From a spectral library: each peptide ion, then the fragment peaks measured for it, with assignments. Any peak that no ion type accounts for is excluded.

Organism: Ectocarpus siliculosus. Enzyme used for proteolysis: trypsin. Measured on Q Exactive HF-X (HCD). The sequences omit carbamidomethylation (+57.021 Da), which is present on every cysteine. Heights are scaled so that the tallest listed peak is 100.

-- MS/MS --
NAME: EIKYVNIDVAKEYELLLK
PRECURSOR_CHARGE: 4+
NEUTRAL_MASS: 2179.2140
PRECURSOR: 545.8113
m/z       INTENSITY label
215.138   37        a2
260.197   77        y2
353.216   24        b3-H2O
373.277   24        y3
486.362   21        y4
516.281   96        b4-H2O
518.306   45        y8^2+
553.826   73        y9^2+
603.363   38        y10^2+
615.343   52        b5-H2O
660.874   100       y11^2+
717.419   35        y12^2+
729.395   42        b6-H2O
730.376   27        b6-NH3
747.393   25        b6
778.474   45        y6
907.520   96        y7
1035.621  31        y8
1106.626  29        y9
Assignment confidence: very high, 99%